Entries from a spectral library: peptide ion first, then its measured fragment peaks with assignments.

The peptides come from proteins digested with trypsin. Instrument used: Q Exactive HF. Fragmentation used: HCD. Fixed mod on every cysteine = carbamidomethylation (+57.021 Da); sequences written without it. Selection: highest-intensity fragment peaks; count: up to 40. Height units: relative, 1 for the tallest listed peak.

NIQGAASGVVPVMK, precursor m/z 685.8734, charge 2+
	101.071 | 0.12 "imm. Q"
	129.102 | 0.09 "y1-H2O"
	147.112 | 0.11 "y1"
	157.133 | 0.05
	183.113 | 0.11
	186.087 | 0.10 "int(QG)"
	187.144 | 0.11
	200.139 | 1.00 "a2"
	204.134 | 0.11
	209.981 | 0.21
	228.134 | 0.33 "b2"
	245.160 | 0.09
	257.125 | 0.05 "int(QGA)"
	268.165 | 0.12
	272.160 | 0.18
	278.153 | 0.16 "y2"
	291.166 | 0.10
	302.085 | 0.12
	311.134 | 0.05
	328.167 | 0.06 "int(PVM)"
	356.191 | 0.19 "b3"
	385.241 | 0.05
	413.213 | 0.09 "b4"
	467.224 | 0.05 "b5-NH3"
	474.275 | 0.96 "y4"
	489.265 | 0.05
	563.308 | 0.20 "y12-H2O++"
	573.346 | 0.18 "y5"
	729.435 | 0.22 "y7"
	769.364 | 0.05
	816.464 | 0.33 "y8"
	873.457 | 0.16
	883.412 | 0.14
	887.504 | 0.26 "y9"
	901.486 | 0.05
	958.545 | 0.06 "y10"
	972.520 | 0.06
	1015.560 | 0.46 "y11"
	1126.592 | 0.16 "y12-NH3"
	1143.624 | 0.20 "y12"
Confidence: 99%

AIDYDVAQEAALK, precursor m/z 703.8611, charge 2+
	136.076 | 0.09 "imm. Y"
	147.113 | 0.09 "y1"
	157.133 | 1.00 "a2"
	175.119 | 0.04
	185.128 | 0.32 "b2"
	229.119 | 0.04 "int(ID)"
	251.103 | 0.17 "int(DY-CO)"
	260.196 | 0.08 "y2"
	272.088 | 0.12
	275.059 | 0.02
	279.098 | 0.10 "int(DY)"
	288.203 | 0.03
	290.099 | 0.03
	300.155 | 0.49 "b3"
	302.070 | 0.09
	302.112 | 0.07
	331.233 | 0.11 "y3"
	394.122 | 0.17 "int(DYD)"
	400.180 | 0.03 "int(AQEA)"
	402.271 | 0.10 "y4"
	416.300 | 0.06
	435.225 | 0.04
	493.191 | 0.02 "int(DYDV)"
	531.317 | 0.12 "y5"
	564.228 | 0.08
	578.244 | 0.09 "b5"
	602.322 | 0.03
	659.374 | 0.15 "y6"
	685.331 | 0.03
	730.410 | 0.48 "y7"
	754.981 | 0.02
	829.479 | 0.24 "y8"
	944.505 | 0.37 "y9"
	986.498 | 0.02
	1002.523 | 0.07
	1003.520 | 0.11
	1107.558 | 0.22 "y10"
	1222.594 | 0.56 "y11"
	1224.580 | 0.03
	1257.630 | 0.12
Confidence: 99%